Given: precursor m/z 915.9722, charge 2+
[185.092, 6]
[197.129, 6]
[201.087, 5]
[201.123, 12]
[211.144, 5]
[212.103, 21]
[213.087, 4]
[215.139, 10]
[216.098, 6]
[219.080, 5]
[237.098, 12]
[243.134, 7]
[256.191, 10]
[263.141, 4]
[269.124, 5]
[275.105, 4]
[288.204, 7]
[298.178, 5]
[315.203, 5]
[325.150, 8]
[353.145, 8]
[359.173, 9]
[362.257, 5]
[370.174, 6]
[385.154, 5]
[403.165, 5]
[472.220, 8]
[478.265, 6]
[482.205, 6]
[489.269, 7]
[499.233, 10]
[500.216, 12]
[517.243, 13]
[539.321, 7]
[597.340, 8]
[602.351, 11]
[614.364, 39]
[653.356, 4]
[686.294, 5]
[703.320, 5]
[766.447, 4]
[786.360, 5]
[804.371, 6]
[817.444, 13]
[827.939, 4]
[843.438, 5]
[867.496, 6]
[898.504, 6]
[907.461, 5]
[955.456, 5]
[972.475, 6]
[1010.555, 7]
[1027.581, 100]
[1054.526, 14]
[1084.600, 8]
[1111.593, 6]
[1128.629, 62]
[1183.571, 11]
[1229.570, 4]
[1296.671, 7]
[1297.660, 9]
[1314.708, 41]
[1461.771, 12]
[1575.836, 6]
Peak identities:
y4	489.269
y5 +L	602.351
y7 +SQ	817.444
y9 +PI	1027.581
y10 +T	1128.629
y11 +W	1314.708
y12 +F	1461.771
y13 +N	1575.836
b4	370.174
b5 +F	517.243
b6 +W	703.320
b7 +T	804.371
y9-NH3	1010.555
y10-NH3	1111.593
y14-H2O^2	827.939
b4-NH3	353.145
b5-H2O	499.233
b5-NH3	500.216
b6-NH3	686.294
b7-H2O	786.360
precursor-NH3^2	907.461
internal-IS	201.123
internal-PI	211.144
internal-PN	212.103
internal-SQ	216.098
internal-GPN	269.124
internal-PIS	298.178
internal-PNF	359.173
internal-PISQL	539.321
Peptide call: TGPNFWTPISQLNLDK
Chance of being right: 0.99
Molecular formula: C84H127N21O25
Monoisotopic mass: 1829.9312 Da
Error: -0.7 ppm
Matched intensity: 61%
Bonds covered: 8 of 15
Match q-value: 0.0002
Protein: Ubiquitin carboxyl-terminal hydrolase 12 (UBP12, P39538)
Position in protein: 778-793
Neutral mass: 1829.930 Da

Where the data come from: Derived from Saccharomyces cerevisiae. Sample conditions: material: affinity pull-down eluate. The digestion used trypsin. Measured on Orbitrap Fusion Lumos. Multiply charged fragments may be listed at their singly charged m/z, since the data were charge-deconvoluted.